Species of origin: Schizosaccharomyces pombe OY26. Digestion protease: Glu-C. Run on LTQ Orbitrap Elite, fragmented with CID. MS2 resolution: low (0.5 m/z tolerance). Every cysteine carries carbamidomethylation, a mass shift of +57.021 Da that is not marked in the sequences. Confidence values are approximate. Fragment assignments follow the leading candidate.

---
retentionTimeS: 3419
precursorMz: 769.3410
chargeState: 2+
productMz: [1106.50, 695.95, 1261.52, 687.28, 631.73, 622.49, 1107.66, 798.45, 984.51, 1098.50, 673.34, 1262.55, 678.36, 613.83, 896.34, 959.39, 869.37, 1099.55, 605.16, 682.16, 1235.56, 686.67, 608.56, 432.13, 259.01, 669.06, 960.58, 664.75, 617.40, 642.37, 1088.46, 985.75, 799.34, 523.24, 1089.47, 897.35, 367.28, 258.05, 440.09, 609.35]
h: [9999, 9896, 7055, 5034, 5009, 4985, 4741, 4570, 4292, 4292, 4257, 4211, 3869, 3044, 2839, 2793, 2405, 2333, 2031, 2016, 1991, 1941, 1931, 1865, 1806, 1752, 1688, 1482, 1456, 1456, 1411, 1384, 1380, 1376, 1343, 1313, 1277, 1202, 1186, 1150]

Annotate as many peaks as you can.
440.09 [y3 +YEE], 896.34 [y7], 1106.50 [y9 +PL], 1235.56 [y10 +E], 432.13 [b4], 642.37 [b6 +PL], 798.45 [b7 +R], 869.37 [b8 +A], 984.51 [b9 +D], 1098.50 [b10 +N], 1261.52 [b11 +Y], 631.73 [b11²⁺], 695.95 [b12²⁺ +E], 259.01 [y2-H2O], 1088.46 [y9-H2O], 799.34 [b7 M+1], 897.35 [y7 M+1], 1099.55 [b10 M+1], 1107.66 [y9 M+1], 1262.55 [b11 M+1]

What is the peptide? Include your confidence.
#1 SSQEPLRADNYEE, high, 99%

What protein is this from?
Ubiquitin carboxyl-terminal hydrolase 15 (ubp15, Q9UTT1), residues 22 to 34.

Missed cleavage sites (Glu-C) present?
1, after E12.

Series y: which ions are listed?
y3, y7, y9 and y10.